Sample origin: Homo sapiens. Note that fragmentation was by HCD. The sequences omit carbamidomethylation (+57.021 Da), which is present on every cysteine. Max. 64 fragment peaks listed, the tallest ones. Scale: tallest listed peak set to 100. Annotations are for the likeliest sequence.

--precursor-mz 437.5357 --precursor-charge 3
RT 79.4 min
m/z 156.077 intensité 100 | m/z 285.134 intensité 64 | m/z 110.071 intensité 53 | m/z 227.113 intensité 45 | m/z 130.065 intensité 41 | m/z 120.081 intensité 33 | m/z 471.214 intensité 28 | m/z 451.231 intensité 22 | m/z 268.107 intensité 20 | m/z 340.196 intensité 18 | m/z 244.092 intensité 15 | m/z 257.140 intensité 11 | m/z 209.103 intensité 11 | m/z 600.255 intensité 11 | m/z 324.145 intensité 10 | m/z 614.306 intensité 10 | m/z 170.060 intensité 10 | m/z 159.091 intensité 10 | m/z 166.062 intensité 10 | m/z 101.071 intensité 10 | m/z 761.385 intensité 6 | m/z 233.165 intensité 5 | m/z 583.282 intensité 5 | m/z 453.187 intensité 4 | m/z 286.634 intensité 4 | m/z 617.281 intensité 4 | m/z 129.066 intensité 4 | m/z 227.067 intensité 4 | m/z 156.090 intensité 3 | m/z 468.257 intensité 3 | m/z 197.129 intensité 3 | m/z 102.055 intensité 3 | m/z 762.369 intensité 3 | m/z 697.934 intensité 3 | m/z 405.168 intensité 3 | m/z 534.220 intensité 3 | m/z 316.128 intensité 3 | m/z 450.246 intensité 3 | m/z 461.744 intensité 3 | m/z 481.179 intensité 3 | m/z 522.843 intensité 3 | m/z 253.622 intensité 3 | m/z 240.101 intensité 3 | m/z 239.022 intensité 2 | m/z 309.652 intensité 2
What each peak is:
ion	m/z
y1 +H	156.077
y2 +A	227.113
y3 +I	340.196
y4 +Q	468.257
y5 +D	583.282
b2 +FH	285.134
b3 +W	471.214
b4 +E	600.255
y2-18	209.103
y4-18	450.246
y4-17	451.231
a2	257.140
internal QD	244.092
internal WE	316.128
internal HW	324.145
internal HWE	453.187
Imm-Q	101.071
Imm-E	102.055
Imm-H	110.071
Imm-F	120.081
Imm-W	159.091
Top hit: FHWEQDQIAH, 0.99
Modified residues: none
Theoretical neutral mass: 1309.5840 Da
Error: +1.0 ppm
Share of listed intensity explained: 75%
Backbone bonds with an ion: 8 of 9
From protein: ATP-binding cassette sub-family F member 2 (ABCF2, Q9UG63)
Taxon: Homo sapiens
Residues the ladder does not order: F1-H2